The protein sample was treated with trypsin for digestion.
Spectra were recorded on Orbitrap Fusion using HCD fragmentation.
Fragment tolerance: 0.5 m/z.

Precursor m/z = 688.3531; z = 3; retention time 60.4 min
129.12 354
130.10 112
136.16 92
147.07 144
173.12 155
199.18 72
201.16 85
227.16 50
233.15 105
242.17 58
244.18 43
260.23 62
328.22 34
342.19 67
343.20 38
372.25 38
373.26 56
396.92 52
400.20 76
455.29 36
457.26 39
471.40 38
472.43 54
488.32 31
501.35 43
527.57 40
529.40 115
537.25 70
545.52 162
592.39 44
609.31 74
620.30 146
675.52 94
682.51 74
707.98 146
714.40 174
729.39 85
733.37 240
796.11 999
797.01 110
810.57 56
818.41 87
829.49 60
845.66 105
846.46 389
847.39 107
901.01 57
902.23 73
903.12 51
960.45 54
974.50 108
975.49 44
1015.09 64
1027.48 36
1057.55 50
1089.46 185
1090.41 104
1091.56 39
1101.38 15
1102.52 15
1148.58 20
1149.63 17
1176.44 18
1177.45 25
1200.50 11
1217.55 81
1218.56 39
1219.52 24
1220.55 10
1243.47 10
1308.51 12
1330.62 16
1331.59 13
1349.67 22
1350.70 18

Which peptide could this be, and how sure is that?
  RGADGYLLKDMEPEDLLK [firm]

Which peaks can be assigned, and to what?
846.46 -> b8, 129.12 -> a1 or y1-H2O, 733.37 -> b7, 1089.46 -> y9 or b10, 714.40 -> y6, 545.52 -> b10 2+ or y9 2+, 620.30 -> b6, 147.07 -> y1, 974.50 -> y8 or b9, 847.39 -> b8 iso1, 845.66 -> b15 2+, 675.52 -> b12 2+, 136.16 -> imm Y, 818.41 -> a8, 1217.55 -> y10, 400.20 -> b4, 609.31 -> y10 2+, 260.23 -> y2, 829.49 -> b8-NH3, 242.17 -> y2-H2O, 373.26 -> y3, 457.26 -> b5, 1218.56 -> y10 iso1, 488.32 -> y4, 1349.67 -> b12, 1350.70 -> b12 iso1, 1330.62 -> y11, 1220.55 -> b11